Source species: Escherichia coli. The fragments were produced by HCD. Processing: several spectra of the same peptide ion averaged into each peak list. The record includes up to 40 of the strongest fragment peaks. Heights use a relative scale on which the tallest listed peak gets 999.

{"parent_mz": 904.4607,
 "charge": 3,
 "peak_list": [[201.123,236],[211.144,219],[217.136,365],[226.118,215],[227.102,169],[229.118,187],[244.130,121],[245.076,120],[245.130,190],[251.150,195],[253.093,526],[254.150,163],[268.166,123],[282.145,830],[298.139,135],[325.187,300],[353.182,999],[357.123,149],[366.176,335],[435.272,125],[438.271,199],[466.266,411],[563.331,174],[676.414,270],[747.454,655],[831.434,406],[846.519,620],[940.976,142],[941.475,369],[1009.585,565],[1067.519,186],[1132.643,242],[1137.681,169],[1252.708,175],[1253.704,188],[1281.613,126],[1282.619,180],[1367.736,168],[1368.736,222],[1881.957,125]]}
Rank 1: Q(pyro)VAAILHDPEASEN(deam)DKYVALQFLR (prob. 0.99)
Modifications: cyclisation to pyroglutamate on Q1 and deamidation on N14; Monoisotopic mass: 2710.3602 Da; Matched intensity: 74%; Protein's organism: Escherichia coli; Stretches of unproven order: Q1-A3, L6-D8, P9-E13, F22-R24
Fragment assignments: y3+ at 435.272, y4+ at 563.331, y5+ at 676.414, y6+ at 747.454, y7+ at 846.519, y8+ at 1009.585, y9+ at 1137.681, y10+ at 1252.708, y11+ at 1367.736, y16++ at 940.976, b3+ at 282.145, b4+ at 353.182, b5+ at 466.266, b8+ at 831.434, a3+ at 254.150, a4+ at 325.187, a5+ at 438.271, PE internal at 227.102, DK internal at 244.130, EN(deam) internal at 245.076, LH internal at 251.150, HD internal at 253.093, PEA internal at 298.139, LHD internal at 366.176, y10+ iso1 at 1253.704, y11+ iso1 at 1368.736